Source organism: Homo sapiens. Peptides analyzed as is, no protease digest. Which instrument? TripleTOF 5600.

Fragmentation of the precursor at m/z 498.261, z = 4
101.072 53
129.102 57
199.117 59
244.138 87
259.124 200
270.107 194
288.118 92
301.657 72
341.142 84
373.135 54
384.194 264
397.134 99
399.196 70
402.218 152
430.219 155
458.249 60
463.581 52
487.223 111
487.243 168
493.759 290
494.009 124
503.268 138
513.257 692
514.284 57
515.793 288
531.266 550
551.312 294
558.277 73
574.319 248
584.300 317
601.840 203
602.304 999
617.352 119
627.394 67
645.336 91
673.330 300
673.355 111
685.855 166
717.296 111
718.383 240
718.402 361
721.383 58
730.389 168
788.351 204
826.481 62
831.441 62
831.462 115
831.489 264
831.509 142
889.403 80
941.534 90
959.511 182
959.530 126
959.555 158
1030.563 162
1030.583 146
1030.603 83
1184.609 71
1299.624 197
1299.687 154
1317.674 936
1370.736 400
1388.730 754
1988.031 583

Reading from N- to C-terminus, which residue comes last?
Tryptophan, W.

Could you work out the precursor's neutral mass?
By the relation M = (m/z − 1.00728) × 4, M is 1989.015 Da.

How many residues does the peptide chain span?
It contains 17 residues.

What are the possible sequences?
RSWTAADTAAQITQRKW - confident, 99%

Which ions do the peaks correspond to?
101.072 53 immonium Q
129.102 57 none
199.117 59 none
244.138 87 b2
259.124 200 none
270.107 194 internal ADT-H2O
288.118 92 internal ADT
301.657 72 b5++
341.142 84 none
373.135 54 none
384.194 264 none
397.134 99 none
399.196 70 none
402.218 152 a3
430.219 155 b3
458.249 60 none
463.581 52 y12+++
487.223 111 none
487.243 168 none
493.759 290 precursor-H2O++++
494.009 124 precursor-NH3++++
503.268 138 none
513.257 692 b4-H2O
514.284 57 none
515.793 288 y8++
531.266 550 b4
551.312 294 y9++
558.277 73 none
574.319 248 none
584.300 317 b5-H2O
601.840 203 y10++
602.304 999 b5
617.352 119 y4
627.394 67 none
645.336 91 none
673.330 300 b6
673.355 111 none
685.855 166 y12-H2O++
717.296 111 none
718.383 240 none
718.402 361 y5
721.383 58 y13-H2O++
730.389 168 y13++
788.351 204 none
826.481 62 none
831.441 62 none
831.462 115 none
831.489 264 y6
831.509 142 none
889.403 80 b8
941.534 90 y7-H2O
959.511 182 none
959.530 126 y7
959.555 158 none
1030.563 162 none
1030.583 146 y8
1030.603 83 none
1184.609 71 none
1299.624 197 none
1299.687 154 y11-H2O
1317.674 936 y11
1370.736 400 y12-H2O
1388.730 754 y12
1988.031 583 none

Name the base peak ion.
At m/z 602.304 the ion is b5, which denotes the first 5 residues (RSWTA), charge 1+.

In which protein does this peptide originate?
HLA class I histocompatibility antigen, B alpha chain (HLA-B, P01889), residues 155 to 171.